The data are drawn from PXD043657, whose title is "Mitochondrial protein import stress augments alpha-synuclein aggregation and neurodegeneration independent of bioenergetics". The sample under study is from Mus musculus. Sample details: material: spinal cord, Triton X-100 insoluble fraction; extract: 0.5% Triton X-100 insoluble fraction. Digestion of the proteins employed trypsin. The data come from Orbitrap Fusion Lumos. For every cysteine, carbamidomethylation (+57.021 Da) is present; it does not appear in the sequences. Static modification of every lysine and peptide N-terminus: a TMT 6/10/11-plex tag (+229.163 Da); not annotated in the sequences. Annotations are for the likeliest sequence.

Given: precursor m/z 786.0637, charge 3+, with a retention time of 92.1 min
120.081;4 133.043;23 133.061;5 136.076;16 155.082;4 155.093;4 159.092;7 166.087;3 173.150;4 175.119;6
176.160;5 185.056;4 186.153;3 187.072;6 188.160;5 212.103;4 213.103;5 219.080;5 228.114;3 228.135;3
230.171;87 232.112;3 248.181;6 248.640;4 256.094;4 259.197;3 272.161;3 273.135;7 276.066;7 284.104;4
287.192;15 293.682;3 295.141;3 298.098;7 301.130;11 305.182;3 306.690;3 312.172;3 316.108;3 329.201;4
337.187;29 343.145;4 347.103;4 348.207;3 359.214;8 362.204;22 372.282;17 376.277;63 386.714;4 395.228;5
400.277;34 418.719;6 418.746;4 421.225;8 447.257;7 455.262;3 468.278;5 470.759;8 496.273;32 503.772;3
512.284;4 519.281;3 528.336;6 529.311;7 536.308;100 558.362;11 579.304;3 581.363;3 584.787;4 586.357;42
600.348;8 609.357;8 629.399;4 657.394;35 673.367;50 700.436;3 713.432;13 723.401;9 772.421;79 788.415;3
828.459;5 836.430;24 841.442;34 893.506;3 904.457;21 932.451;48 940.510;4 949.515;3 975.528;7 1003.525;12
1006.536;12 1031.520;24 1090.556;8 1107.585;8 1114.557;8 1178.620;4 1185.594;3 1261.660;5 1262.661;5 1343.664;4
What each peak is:
376.28  y1
536.31  y2
673.37  y3
337.19  y3++
836.43  y4
418.72  y4++
949.52  y5
1006.54  y6
503.77  y6++
1107.59  y7
1178.62  y8
287.19  b1
400.28  b2
586.36  b3
657.39  b4
772.42  b5
932.45  b6
1031.52  b7
519.28  y2-NH3
1090.56  y7-NH3
1261.66  y9-CH4SO
1114.56  b8-CH4SO
1185.59  b9-CH4SO
1343.66  b11-CH4SO
259.20  a1
372.28  a2
558.36  a3
629.40  a4
904.46  a6
1003.53  a7
187.07  int(AD)
219.08  int(M[+15.9949]A)
272.16  int(TGL)
273.14  int(YH-CO)
276.07  int(DC)
298.10  int(HC)
301.13  int(YH)
347.10  int(ADC)
133.04  imm. C(cam)
136.08  imm. Y
159.09  imm. W
230.17  tag ion
1262.66  y9-CH4SO iso1
Proposed sequence: GLWADCVM[+15.9949]ATGLYHCK - highly likely, 90%
Modifications: oxidation on M8
Monoisotopic mass: 2355.1580 Da
Precursor mass error: +4.8 ppm